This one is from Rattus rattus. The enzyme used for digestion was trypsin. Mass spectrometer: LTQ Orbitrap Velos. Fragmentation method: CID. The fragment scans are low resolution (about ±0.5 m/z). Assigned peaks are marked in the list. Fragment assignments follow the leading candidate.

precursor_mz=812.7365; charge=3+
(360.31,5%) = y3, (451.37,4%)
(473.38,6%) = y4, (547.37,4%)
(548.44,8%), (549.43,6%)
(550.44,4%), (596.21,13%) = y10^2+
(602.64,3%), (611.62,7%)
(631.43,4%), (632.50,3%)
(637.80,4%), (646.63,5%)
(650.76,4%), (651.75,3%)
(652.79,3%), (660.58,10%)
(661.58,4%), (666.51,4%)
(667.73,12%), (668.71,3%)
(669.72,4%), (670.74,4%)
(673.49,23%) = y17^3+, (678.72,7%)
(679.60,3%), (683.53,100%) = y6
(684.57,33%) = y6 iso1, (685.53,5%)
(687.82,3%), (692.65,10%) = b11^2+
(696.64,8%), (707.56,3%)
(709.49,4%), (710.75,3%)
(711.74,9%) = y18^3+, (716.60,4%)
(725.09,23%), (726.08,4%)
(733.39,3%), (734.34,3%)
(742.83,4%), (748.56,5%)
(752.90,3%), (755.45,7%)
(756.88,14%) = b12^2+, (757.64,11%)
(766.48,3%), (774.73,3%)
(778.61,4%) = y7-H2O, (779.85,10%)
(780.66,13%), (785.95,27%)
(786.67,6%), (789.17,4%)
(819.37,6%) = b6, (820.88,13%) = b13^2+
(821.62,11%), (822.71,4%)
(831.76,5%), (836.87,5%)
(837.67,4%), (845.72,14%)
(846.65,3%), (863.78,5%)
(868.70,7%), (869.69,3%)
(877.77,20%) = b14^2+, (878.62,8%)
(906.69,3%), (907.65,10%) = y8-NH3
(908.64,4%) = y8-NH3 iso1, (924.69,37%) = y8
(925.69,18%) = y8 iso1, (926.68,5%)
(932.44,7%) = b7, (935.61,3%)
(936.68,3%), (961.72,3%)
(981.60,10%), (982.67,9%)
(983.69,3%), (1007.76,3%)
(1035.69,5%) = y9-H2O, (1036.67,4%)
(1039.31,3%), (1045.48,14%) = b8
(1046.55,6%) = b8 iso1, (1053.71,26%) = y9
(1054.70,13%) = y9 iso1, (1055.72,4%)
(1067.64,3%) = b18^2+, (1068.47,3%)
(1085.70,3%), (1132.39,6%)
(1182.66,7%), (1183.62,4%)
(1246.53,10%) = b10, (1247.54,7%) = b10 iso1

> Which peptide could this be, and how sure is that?
(+42.01)-M(+15.99)DDQRDLISNHEQLPILGQR
Estimated confidence: very high, 99%